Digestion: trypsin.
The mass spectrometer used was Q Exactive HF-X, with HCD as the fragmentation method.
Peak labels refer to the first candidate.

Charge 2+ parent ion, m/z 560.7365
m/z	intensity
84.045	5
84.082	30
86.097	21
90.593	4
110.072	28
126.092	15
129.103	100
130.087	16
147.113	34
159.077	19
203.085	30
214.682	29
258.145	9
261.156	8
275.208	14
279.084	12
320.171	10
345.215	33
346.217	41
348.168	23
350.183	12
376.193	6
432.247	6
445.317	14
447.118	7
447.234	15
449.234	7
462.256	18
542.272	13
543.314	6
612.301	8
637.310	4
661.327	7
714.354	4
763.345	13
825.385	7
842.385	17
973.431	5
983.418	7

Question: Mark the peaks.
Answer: y1 +K (147.113); y4 +NST (449.234); y5 +Y (612.301); y7 +ET (842.385); y8 +M (973.431); b2 +M(+15.99)M (279.084); y1-H2O (129.103); y1-NH3 (130.087); y6-H2O^2+ (348.168); E-H2O immonium (84.045); K-NH3 immonium (84.082)

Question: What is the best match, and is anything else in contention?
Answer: M(+15.99)METYNSTK (95%) / MM(+15.99)ETYNSTK (5%)
The fragments leave the site open.

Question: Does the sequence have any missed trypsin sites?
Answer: No site was missed.

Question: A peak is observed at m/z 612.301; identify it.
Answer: That peak, m/z 612.301, is y5: the last 5 residues (YNSTK), charge 1+.

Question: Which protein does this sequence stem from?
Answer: Acyl-CoA synthetase (PF3D7_0731600, Q8I6Z1), residues 670 to 678.

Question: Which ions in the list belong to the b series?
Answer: b2.